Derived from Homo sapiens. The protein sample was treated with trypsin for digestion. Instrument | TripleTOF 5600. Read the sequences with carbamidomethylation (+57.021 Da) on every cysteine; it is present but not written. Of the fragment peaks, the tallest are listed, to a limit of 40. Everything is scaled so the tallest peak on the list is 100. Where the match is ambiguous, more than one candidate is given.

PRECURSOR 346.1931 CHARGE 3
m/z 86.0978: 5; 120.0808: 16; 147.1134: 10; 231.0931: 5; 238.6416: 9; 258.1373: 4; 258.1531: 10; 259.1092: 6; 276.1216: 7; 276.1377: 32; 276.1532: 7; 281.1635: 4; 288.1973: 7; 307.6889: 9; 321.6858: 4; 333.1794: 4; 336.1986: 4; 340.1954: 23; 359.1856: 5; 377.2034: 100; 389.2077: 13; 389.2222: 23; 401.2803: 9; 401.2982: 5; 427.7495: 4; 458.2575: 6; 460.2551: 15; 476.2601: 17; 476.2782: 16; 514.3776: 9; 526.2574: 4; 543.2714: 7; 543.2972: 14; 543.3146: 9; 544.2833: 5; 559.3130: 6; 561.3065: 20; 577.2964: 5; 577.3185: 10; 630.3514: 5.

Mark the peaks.
86.10 immonium L/I
120.08 immonium F
147.11 y1
238.64 y4^2
259.11 b2-17
276.14 b2
276.15 y2
340.20 precursor-18^3
359.19 y3-18
377.20 y3
389.22 b3
458.26 y4-18
460.26 b4
476.28 y4
543.30 b5-18
544.28 b5-17
559.31 y5-18
561.31 b5
577.32 y5
630.35 y6-18

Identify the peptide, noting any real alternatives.
- FQIATVTEK	99%

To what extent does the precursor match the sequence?
Expected m/z 346.1940; deviation -2.5 ppm.

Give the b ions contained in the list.
b2, b3, b4 and b5.